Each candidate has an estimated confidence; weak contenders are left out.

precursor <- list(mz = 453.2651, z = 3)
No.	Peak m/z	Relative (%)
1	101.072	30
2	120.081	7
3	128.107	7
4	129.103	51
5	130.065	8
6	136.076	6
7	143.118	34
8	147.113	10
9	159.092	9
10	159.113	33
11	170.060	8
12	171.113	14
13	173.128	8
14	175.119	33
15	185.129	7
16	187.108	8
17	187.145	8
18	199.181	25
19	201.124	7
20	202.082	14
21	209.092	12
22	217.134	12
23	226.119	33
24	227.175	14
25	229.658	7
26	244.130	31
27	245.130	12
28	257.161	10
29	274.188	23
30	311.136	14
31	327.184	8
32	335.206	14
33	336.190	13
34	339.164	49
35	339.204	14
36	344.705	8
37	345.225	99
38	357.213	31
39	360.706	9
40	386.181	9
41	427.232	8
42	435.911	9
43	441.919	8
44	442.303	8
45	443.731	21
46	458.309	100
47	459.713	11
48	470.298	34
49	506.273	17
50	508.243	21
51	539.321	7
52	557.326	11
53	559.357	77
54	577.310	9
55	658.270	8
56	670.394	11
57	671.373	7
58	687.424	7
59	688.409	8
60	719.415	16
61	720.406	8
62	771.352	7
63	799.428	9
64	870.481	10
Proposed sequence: DKIISNQTLAVR
Conf.: secure
Alternatives: none
Modified residues: none; Molecular formula: C58H104N18O19; Theoretical neutral mass: 1356.7725 Da; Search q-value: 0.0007; From protein: Let-767 protein (WBGene00275219, A0A2A6BPF0); Stretches of unproven order: D1-K2
Matched peaks:
101.072  immonium Q
143.118  internal AV-CO
171.113  internal AV
173.128  internal IS-CO
175.119  y1+
185.129  internal LA
199.181  internal II-CO
201.124  internal IS
202.082  internal SN
226.119  b2-H2O+
227.175  internal II
229.658  y4++
244.130  b2+
257.161  y2-NH3+
274.188  y2+
327.184  b6-H2O++
335.206  y6-H2O++
336.190  b6++
339.204  b3-H2O+
345.225  y3+
357.213  b3+
442.303  a4+
458.309  y4+
470.298  b4+
539.321  b5-H2O+
557.326  b5+
559.357  y5+
670.394  y6-NH3+
671.373  b6+
799.428  b7+
870.481  y8-H2O+

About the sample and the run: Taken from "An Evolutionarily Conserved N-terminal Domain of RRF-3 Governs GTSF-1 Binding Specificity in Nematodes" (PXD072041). Organisms in this study: Caenorhabditis briggsae and Pristionchus pacificus. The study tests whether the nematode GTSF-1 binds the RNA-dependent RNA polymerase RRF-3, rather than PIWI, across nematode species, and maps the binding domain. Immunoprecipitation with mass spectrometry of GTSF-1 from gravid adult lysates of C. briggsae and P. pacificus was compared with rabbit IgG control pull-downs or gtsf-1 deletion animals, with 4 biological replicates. The sample: material: whole animals (gravid adults); genotype: wild type; treatment: IgG control (rabbit IgG); time: adult; extract: immunoprecipitation. Cleavage enzyme: trypsin. Mass spectrometer: Q Exactive Plus. Fragmentation method: HCD.